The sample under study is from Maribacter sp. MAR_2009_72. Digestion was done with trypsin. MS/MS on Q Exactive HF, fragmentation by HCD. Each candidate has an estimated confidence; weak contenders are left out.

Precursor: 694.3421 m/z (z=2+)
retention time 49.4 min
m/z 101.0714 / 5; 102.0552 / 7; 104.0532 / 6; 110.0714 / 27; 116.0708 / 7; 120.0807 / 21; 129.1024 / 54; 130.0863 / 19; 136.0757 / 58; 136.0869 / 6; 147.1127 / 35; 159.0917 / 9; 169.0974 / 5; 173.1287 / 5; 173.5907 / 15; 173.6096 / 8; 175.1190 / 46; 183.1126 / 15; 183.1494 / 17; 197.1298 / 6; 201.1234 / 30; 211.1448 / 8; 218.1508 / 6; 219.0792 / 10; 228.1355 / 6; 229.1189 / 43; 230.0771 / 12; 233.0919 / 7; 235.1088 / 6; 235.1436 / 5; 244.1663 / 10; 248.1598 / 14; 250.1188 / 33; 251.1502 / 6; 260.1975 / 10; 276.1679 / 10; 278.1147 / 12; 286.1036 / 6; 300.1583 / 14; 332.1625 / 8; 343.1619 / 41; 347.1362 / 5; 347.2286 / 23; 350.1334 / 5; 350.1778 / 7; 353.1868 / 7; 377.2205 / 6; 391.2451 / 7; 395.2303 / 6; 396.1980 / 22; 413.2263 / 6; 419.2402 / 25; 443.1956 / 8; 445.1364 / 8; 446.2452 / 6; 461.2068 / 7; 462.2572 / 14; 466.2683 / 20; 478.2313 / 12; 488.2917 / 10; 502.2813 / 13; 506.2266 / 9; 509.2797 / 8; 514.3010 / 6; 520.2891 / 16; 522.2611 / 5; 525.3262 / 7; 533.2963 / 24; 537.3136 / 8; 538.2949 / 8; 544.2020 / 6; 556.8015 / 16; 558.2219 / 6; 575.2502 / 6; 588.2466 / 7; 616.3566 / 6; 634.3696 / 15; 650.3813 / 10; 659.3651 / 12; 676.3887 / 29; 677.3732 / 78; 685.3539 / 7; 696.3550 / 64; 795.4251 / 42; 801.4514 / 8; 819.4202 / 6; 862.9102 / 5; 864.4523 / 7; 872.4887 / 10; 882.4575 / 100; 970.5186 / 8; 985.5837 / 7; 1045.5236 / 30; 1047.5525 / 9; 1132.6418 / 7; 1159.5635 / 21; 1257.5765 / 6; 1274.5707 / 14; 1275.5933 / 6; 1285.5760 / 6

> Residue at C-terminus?
That is lysine (K).

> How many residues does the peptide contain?
It has 12 residues.

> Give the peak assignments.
[(147.1127, "y1 +K"), (260.1975, "y2 +L"), (347.2286, "y3 +S"), (462.2572, "y4 +N[+0.9840]"), (533.2963, "y5 +A"), (696.3550, "y6 +Y"), (795.4251, "y7 +V"), (882.4575, "y8 +S"), (1045.5236, "y9 +Y"), (1159.5635, "y10 +N"), (229.1189, "b2 +LD"), (343.1619, "b3 +N"), (506.2266, "b4 +Y"), (129.1024, "y1-18"), (130.0863, "y1-17"), (864.4523, "y8-18"), (1257.5765, "y11-17"), (575.2502, "b5-18"), (201.1234, "a2"), (478.2313, "a4"), (350.1334, "int(YAN[+0.9840])"), (136.0757, "immonium Y")]

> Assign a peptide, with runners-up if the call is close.
LDNYSVYAN[+0.9840]SLK
ID confidence: secure